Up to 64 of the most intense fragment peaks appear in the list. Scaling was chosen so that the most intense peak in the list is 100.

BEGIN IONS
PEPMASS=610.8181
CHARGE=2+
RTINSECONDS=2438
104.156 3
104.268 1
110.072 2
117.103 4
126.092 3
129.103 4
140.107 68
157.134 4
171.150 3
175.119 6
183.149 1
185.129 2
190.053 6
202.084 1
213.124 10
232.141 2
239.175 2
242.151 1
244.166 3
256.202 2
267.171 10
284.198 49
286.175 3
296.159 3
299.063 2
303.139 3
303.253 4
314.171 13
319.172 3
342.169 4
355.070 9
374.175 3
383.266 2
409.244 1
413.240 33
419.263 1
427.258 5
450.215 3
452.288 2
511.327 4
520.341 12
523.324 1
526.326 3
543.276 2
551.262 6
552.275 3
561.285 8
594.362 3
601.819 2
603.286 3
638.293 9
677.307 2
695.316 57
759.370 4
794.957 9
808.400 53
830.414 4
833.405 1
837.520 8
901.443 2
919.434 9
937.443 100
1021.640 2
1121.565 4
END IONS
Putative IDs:
1. VK[+56.0262]EIGSTMSGR (90%)
Modifications: propionylation on K2
Calculated mass: 1219.6231 Da
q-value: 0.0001
Measured neutral mass: 1219.622 Da
Explained peaks: y1 = 175.119, y2 = 232.141, a2 = 256.202, b2-NH3 = 267.171, b2 = 284.198, internal K[+56.0262]E-CO = 286.175, internal K[+56.0262]E-H2O = 296.159, internal K[+56.0262]E = 314.171, y3 = 319.172, internal K[+56.0262]EI-H2O = 409.244, b3 = 413.240, internal K[+56.0262]EI = 427.258, y4 = 450.215, b4 = 526.326, y5 = 551.262, y10-H2O 2+ = 552.275, y10 2+ = 561.285, prec-H2O 2+ = 601.819, y6 = 638.293, y7-H2O = 677.307, y7 = 695.316, y8 = 808.400, y9-H2O = 919.434, y9 = 937.443, y10 = 1121.565

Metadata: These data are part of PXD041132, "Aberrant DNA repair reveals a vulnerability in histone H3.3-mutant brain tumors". Taxon: Homo sapiens. Recorded for this sample: strain: U2OS; material: cells (histone gel bands from total extract). Protein cleavage by trypsin. MS2 spectra: HCD, acquired on Q Exactive HF.